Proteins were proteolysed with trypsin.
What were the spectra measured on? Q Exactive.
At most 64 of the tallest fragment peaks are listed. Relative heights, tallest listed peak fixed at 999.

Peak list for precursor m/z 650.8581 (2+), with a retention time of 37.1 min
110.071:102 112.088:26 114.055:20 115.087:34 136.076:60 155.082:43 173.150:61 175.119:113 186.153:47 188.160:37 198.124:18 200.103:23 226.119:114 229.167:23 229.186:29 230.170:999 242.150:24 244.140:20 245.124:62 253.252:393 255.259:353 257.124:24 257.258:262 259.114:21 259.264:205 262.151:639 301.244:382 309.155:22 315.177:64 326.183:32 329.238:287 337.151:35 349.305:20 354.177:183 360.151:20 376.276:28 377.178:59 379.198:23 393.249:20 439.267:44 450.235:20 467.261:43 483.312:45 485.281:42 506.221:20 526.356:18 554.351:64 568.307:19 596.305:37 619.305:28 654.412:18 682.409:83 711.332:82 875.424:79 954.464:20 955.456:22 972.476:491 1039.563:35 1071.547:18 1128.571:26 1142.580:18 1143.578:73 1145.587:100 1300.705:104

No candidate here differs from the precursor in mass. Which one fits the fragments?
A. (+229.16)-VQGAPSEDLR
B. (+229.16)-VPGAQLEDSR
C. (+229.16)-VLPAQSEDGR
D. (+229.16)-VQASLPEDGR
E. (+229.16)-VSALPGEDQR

B, which is (+229.16)-VPGAQLEDSR.

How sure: 99%
Fragment annotation:
- 230.170: intact tag
- 262.151: y2
- 972.476: y9
- 301.244: a1
- 329.238: b1
- 354.177: internal-PGAQ
- 226.119: internal-PGA
- 175.119: y1
- 1300.705: precursor
- 682.409: b5
- 875.424: y8
- 554.351: b4
- 245.124: y2-17
- 377.178: y3
- 483.312: b3
- 467.261: internal-PGAQL
- 596.305: internal-PGAQLE
- 1039.563: b8
- 619.305: y5
- 112.088: imm. R-17
- 257.124: internal-GAQ
- 955.456: y9-17
- 506.221: y4
- 360.151: y3-17
- 954.464: y9-18
- 244.140: y2-18
- 654.412: a5
- 526.356: a4